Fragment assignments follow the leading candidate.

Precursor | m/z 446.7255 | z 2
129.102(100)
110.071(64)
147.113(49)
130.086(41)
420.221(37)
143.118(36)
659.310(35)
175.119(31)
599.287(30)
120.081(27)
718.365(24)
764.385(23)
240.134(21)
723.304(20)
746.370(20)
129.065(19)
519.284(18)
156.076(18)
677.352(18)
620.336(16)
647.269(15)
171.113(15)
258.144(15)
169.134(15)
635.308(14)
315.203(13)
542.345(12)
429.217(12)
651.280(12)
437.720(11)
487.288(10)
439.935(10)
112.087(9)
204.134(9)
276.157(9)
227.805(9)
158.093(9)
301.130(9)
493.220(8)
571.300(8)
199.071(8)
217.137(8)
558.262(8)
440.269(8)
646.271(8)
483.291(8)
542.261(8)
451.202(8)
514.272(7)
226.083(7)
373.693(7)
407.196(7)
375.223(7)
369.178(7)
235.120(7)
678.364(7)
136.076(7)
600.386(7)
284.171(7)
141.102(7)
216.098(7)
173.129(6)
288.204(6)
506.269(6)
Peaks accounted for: 175.119 y1 | 420.221 y4 | 519.284 y5 | 620.336 y6 | 677.352 y7 | 764.385 y8 | 129.065 b2 | 216.098 b3 | 158.093 y1-17 | 746.370 y8-18 | 373.693 y8-18^2 | 542.261 b7-18 | 437.720 prec-18^2 | 240.134 internal-GTV-18 | 258.144 internal-GTV | 112.087 imm R-17
Top hit: GASGTVSSAR
Estimated confidence: 0.95
PTMs: none | Calculated monoisotopic mass: 891.4410 Da | Precursor mass error: -5.1 ppm | Cleavages seen: 6 of 9 | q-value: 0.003 | Species: Mus musculus | Measured neutral mass: 891.436 Da | Order not shown by the fragments: G1-A2, S7-A9

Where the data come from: In terms of species, the sample is from Mus musculus. Protease: trypsin. Recorded with HCD fragmentation (instrument: Orbitrap Exploris 480).